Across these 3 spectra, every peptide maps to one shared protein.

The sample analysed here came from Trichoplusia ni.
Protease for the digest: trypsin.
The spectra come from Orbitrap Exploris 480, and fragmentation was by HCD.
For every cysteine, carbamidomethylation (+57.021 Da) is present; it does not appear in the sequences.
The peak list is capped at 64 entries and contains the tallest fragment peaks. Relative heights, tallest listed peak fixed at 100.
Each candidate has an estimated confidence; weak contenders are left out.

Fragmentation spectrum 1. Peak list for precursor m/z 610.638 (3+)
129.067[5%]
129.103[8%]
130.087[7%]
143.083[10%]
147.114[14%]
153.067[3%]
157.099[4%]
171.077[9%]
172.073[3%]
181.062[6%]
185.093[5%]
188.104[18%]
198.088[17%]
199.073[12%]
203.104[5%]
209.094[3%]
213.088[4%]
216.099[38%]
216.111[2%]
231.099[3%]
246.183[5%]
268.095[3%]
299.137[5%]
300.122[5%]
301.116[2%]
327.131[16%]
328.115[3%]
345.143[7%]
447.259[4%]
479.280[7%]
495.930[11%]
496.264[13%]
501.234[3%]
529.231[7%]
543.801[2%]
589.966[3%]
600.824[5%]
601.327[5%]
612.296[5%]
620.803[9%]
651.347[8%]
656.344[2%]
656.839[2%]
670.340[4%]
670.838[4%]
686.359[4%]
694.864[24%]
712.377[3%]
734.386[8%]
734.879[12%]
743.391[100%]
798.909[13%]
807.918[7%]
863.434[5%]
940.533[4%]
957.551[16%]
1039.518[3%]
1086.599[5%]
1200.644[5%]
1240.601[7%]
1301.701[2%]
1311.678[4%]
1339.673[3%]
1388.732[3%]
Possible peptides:
  NTEPSTNEPTRGVSNVK	almost certain
Ion assignments: 743.391 y14++, 216.099 b2, 694.864 y13++, 188.104 a2, 198.088 b2-H2O, 957.551 y9, 327.131 b3-H2O, 147.114 y1, 798.909 y15-H2O++, 496.264 y14+++ iso1, 199.073 b2-NH3, 734.879 y14-NH3++, 495.930 y14+++, 651.347 y12++, 734.386 y14-H2O++, 129.103 y1-H2O, 807.918 y15++, 345.143 b3, 130.087 y1-NH3, 479.280 y9++, 529.231 b5, 1086.599 y10, 246.183 y2, 601.327 y11++ iso1, 203.104 internal-TE-CO, 185.093 internal-PS, 600.824 y11++, 1200.644 y11, 447.259 y4, 686.359 y13-NH3++, 940.533 y9-NH3, 213.088 internal-TE-H2O, 157.099 internal-GV, 231.099 internal-TE, 328.115 b3-NH3, 1388.732 y13, 501.234 a5, 543.801 y10++, 1301.701 y12

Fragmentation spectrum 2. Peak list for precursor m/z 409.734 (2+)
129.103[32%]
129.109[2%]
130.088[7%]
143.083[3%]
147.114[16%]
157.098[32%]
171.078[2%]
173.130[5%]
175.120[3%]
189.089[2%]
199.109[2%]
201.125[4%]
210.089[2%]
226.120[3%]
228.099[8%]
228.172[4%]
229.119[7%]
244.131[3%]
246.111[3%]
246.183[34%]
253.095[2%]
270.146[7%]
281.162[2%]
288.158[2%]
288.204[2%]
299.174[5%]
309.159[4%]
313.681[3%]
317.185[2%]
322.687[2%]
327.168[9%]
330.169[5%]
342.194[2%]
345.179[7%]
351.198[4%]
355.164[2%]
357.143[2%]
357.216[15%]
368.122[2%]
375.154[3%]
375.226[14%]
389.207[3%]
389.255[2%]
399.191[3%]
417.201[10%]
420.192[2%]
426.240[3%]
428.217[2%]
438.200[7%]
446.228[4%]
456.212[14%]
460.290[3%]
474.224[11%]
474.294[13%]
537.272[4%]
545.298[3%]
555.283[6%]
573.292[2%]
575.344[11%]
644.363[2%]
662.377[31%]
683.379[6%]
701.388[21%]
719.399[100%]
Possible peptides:
  VGSTVEVK	almost certain
Ion assignments: 719.399 y7, 246.183 y2, 129.103 a2, 157.098 b2, 662.377 y6, 701.388 y7-H2O, 147.114 y1, 357.216 y3-H2O, 375.226 y3, 474.294 y4, 575.344 y5, 417.201 internal-STVE, 327.168 b4-H2O, 228.099 internal-GST-H2O, 130.088 y1-NH3, 270.146 internal-STV-H2O, 345.179 b4, 229.119 internal-VE, 555.283 b6-H2O, 330.169 internal-TVE, 173.130 internal-TV-CO, 201.125 internal-TV, 351.198 y7-H2O++, 228.172 y2-H2O, 246.111 internal-GST, 244.131 b3, 226.120 b3-H2O, 545.298 a6, 426.240 b5-H2O, 644.363 y6-H2O, 573.292 b6, 317.185 a4, 322.687 y6-H2O++, 288.158 internal-STV, 171.078 internal-ST-H2O, 189.089 internal-ST

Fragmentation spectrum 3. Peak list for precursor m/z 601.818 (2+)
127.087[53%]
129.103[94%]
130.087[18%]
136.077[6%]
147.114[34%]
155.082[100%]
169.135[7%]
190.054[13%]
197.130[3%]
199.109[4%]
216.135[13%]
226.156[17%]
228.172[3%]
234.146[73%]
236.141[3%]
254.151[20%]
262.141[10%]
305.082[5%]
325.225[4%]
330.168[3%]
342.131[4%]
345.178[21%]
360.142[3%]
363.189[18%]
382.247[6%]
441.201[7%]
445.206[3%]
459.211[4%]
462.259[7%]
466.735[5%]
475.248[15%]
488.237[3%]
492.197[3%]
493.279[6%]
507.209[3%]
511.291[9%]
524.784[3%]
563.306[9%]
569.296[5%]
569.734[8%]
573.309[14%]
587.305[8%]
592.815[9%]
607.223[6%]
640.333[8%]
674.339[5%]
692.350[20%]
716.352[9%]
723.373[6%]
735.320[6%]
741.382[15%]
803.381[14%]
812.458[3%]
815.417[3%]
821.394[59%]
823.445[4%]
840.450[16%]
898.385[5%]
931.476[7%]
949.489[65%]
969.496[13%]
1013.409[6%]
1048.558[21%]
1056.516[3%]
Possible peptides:
  GPVKEETVESK	almost certain
Ion assignments: 155.082 b2, 129.103 y1-H2O, 234.146 y2, 949.489 y8, 821.394 y7, 127.087 a2, 147.114 y1, 345.178 y3-H2O, 1048.558 y9, 254.151 b3, 692.350 y6, 130.087 y1-NH3, 363.189 y3, 226.156 a3, 840.450 b8, 475.248 y8++, 741.382 b7, 803.381 y7-H2O, 573.309 y10++, 216.135 y2-H2O, 969.496 b9, 592.815 prec-H2O++, 511.291 b5, 563.306 y5, 640.333 b6, 931.476 y8-H2O, 169.135 internal-PV-CO, 462.259 y4, 493.279 b5-H2O, 382.247 b4, 723.373 b7-H2O, 674.339 y6-H2O, 466.735 y8-NH3++, 459.211 internal-EETV, 342.131 internal-EET-H2O, 325.225 internal-PVK, 197.130 internal-PV, 360.142 internal-EET, 228.172 internal-VK, 524.784 y9++, 488.237 internal-KEET, 330.168 internal-ETV, 236.141 b3-H2O, 812.458 a8

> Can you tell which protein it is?
AT-rich interactive domain-containing protein 4A isoform X2 (LOC113504862, A0A7E5WQX1).